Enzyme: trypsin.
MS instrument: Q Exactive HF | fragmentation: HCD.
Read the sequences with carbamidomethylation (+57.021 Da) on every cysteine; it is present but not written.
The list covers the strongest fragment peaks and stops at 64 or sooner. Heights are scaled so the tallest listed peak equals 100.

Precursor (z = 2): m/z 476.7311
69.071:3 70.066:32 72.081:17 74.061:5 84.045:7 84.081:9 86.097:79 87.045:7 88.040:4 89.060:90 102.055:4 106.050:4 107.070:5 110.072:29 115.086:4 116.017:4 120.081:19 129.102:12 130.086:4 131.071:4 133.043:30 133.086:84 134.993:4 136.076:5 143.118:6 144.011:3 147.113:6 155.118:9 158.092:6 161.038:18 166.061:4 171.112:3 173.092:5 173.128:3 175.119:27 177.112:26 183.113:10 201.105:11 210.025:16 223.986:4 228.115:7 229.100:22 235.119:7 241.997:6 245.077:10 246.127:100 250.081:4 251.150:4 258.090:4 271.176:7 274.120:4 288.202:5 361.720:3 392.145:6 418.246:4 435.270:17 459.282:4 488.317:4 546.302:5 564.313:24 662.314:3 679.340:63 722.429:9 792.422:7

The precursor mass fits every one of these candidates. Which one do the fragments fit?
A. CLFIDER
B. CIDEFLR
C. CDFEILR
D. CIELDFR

Select B (CIDEFLR).

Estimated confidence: confident
Marked peaks: Imm-E-H2O = 84.05 | Imm-L/I = 86.10 | Imm-D = 88.04 | Imm-E = 102.06 | Imm-F = 120.08 | a1 = 133.04 | y1-NH3 = 158.09 | y1 = 175.12 | int. DE = 245.08 | a2 = 246.13 | y2-NH3 = 271.18 | b2 = 274.12 | y2 = 288.20 | int. DEF = 392.15 | y3-NH3 = 418.25 | y3 = 435.27 | y4-H2O = 546.30 | y4 = 564.31 | y5-NH3 = 662.31 | y5 = 679.34 | y6 = 792.42